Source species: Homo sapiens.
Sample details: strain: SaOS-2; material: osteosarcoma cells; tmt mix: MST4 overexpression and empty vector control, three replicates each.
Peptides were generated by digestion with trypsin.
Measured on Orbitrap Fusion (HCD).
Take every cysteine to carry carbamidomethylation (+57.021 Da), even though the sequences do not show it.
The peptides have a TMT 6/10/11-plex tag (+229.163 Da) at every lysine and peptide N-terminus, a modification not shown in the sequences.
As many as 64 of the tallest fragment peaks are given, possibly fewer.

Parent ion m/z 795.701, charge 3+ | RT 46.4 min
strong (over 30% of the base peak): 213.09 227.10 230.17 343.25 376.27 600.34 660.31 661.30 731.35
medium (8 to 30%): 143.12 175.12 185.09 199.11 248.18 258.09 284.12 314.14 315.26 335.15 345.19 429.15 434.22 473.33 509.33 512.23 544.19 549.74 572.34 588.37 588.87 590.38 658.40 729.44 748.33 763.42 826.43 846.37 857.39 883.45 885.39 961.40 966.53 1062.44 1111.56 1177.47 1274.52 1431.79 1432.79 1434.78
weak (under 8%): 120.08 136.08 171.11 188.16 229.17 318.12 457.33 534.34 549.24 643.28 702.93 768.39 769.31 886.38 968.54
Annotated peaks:
175.12: y(1) +R
335.15: y(2) +C
434.22: y(3) +V
660.31: y(5) +PE
731.35: y(6) +A
846.37: y(7) +D
961.40: y(8) +D
1062.44: y(9) +T
1177.47: y(10) +D
1274.52: y(11) +P
343.25: b(1) +L
600.34: b(3) +PC
826.43: b(5) +PE
883.45: b(6) +G
1111.56: b(8) +LD
318.12: y(2)-17
643.28: y(5)-17
315.26: a(1)
572.34: a(3)
143.12: int(GL-28)
171.11: int(GL)
185.09: int(DP-28)
199.11: int(PE-28)
213.09: int(DP)
227.10: int(PE)
258.09: int(PC)
284.12: int(PEG)
314.14: int(PDT)
512.23: int(PEGLD)
544.19: int(PDTDD)
230.17: intact tag
Top candidate: LPCPEGLDPDTDDAPEVCR (99%)
Calculated monoisotopic mass: 2384.0827 Da; Explained intensity: 68%; Bond coverage: 14 of 18; Taxon: Homo sapiens